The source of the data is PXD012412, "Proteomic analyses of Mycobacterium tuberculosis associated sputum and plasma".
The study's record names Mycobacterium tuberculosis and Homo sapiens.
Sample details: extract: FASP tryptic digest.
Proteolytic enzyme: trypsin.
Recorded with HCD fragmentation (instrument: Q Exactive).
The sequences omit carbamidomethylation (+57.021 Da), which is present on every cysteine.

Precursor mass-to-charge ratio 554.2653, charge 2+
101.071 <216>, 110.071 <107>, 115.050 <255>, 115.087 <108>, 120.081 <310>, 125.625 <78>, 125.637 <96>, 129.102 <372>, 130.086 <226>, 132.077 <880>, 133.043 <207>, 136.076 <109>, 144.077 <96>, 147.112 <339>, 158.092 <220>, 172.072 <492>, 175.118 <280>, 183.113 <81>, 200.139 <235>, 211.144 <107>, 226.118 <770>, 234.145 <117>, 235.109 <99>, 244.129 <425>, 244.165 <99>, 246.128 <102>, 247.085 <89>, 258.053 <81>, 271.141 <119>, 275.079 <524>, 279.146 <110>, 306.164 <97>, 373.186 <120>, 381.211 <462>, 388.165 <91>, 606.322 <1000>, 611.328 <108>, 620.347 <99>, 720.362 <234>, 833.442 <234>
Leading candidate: NCLNPQFSK
Certainty: firm
Mods: only the fixed ones | Monoisotopic mass: 1106.5179 Da | Bonds covered: 6 of 8 | Source protein: Copine-3 (CPNE3, O75131) | Precursor neutral mass: 1106.516 Da | Order not shown by the fragments: N1-C2, P5-Q6
Marked peaks:
101.071 <216> imm Q, 110.071 <107> unassigned, 115.050 <255> unassigned, 115.087 <108> unassigned, 120.081 <310> imm F, 125.625 <78> unassigned, 125.637 <96> unassigned, 129.102 <372> y1-H2O, 130.086 <226> y1-NH3, 132.077 <880> unassigned, 133.043 <207> imm C(cam), 136.076 <109> unassigned, 144.077 <96> unassigned, 147.112 <339> y1, 158.092 <220> unassigned, 172.072 <492> unassigned, 175.118 <280> unassigned, 183.113 <81> unassigned, 200.139 <235> unassigned, 211.144 <107> unassigned, 226.118 <770> unassigned, 234.145 <117> y2, 235.109 <99> unassigned, 244.129 <425> unassigned, 244.165 <99> unassigned, 246.128 <102> unassigned, 247.085 <89> a2, 258.053 <81> b2-NH3, 271.141 <119> unassigned, 275.079 <524> b2, 279.146 <110> unassigned, 306.164 <97> unassigned, 373.186 <120> int PQF, 381.211 <462> y3, 388.165 <91> b3, 606.322 <1000> y5, 611.328 <108> unassigned, 620.347 <99> unassigned, 720.362 <234> y6, 833.442 <234> y7